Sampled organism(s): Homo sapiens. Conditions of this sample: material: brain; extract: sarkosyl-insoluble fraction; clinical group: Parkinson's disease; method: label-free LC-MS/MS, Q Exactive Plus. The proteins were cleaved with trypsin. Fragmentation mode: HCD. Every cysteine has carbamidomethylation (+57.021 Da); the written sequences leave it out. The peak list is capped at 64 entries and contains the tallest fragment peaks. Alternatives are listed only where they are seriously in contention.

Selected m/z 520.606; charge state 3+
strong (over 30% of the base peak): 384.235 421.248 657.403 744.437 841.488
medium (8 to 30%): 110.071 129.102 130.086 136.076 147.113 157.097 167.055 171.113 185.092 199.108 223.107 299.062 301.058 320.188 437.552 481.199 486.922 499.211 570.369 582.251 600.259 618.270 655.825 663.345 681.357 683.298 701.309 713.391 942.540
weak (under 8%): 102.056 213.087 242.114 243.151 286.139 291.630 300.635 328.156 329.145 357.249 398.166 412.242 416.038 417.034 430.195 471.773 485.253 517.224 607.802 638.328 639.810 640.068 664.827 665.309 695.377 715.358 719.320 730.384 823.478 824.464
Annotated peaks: 129.102 is y(1)-H2O | 130.086 is y(1)-NH3 | 147.113 is y(1) | 157.097 is PS-CO internal | 171.113 is a(2) | 185.092 is PS internal | 199.108 is b(2) | 242.114 is PSG internal | 286.139 is b(3) | 329.145 is PSGS internal | 357.249 is y(3) | 412.242 is y(8)-H2O(2+) | 421.248 is y(8)(2+) | 430.195 is b(5) | 471.773 is y(9)(2+) | 486.922 is y(15)(3+) | 499.211 is b(6)-H2O | 517.224 is b(6) | 570.369 is y(5) | 600.259 is b(7)-H2O | 618.270 is b(7) | 657.403 is y(6) | 681.357 is y(14)(2+) | 701.309 is b(8)-H2O | 719.320 is b(8) | 744.437 is y(7) | 823.478 is y(8)-H2O | 824.464 is y(8)-NH3 | 841.488 is y(8) | 942.540 is y(9)
Putative peptide: TPSGSSTTPSSGRPLK
Certainty: 98%
Elemental formula: C64H110N20O25
Calculated mass: 1558.7951 Da
Share of listed intensity explained: 65%
Backbone bonds with an ion: 12 of 15
From protein: Protein bassoon (BSN, Q9UPA5)
Position in protein: 1167-1182
Protein's organism: Homo sapiens
Precursor neutral mass: 1558.796 Da
Specificity: one end was not made by the enzyme